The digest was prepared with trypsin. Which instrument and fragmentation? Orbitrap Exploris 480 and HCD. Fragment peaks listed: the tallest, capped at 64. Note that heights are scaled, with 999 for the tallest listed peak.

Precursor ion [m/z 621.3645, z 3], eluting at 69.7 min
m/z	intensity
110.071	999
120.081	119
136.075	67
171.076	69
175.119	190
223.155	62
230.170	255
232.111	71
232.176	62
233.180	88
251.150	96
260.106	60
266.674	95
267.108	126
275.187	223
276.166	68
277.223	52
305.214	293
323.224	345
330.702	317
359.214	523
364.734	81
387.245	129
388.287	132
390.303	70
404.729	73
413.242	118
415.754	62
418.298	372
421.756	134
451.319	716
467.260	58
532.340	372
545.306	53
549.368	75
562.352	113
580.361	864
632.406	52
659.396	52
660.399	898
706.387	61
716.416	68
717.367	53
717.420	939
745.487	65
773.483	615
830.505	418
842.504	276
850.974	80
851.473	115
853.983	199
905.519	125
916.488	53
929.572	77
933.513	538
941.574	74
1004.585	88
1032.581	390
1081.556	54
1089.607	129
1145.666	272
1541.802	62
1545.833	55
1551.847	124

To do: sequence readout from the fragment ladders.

A neutral mass of 1861.072 Da follows from the precursor at m/z 621.3645 with charge 3+.

y ions, from the C-terminus, starting at water plus a proton (19.018):
y1 451.319: +432.301 = K(+304.21)
y2 580.361: +129.042 = E
y3 717.420: +137.059 = H
y4 830.505: +113.085 = L/I
y5 929.572: +99.067 = V
y6 1089.607: +160.035 = C(+57.02)
Delta (MH+ - last y): 772.47 = residues left unassigned

Here is the b series, read from the N-terminus and starting from a proton (1.007):
b1 418.298: +417.291 = L/I with the terminal +304.21
b2 532.340: +114.042 = N
b3 660.399: +128.059 = Q
b4 773.483: +113.084 = L/I
b5 933.513: +160.030 = C(+57.02)
b6 1032.581: +99.068 = V
b7 1145.666: +113.085 = L/I
Last b -> MH+ - H2O (whole peptide): 698.40 = residues left unassigned

(+304.21)-LNQLC(+57.02)VLHEK(+304.21) matches; calculated mass 1861.074 Da. Caveat: nothing in these steps tells L from I.

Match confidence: 0.99
Peaks accounted for:
m/z 110.07: imm(H)
m/z 223.16: internal LH-CO
m/z 232.11: internal C(+57.02)V-CO
m/z 251.15: internal LH
m/z 260.11: internal C(+57.02)V
m/z 267.11: internal HE
m/z 305.21: intact tag
m/z 359.21: y3 2+
m/z 390.30: a1
m/z 415.75: y4 2+
m/z 418.30: b1
m/z 451.32: y1
m/z 532.34: b2
m/z 545.31: y6 2+
m/z 562.35: y2-H2O
m/z 580.36: y2
m/z 632.41: a3
m/z 660.40: b3
m/z 706.39: b9 2+
m/z 717.42: y3
m/z 745.49: a4
m/z 773.48: b4
m/z 830.51: y4
m/z 905.52: a5
m/z 916.49: b5-NH3
m/z 929.57: y5
m/z 933.51: b5
m/z 1004.59: a6
m/z 1032.58: b6
m/z 1089.61: y6
m/z 1145.67: b7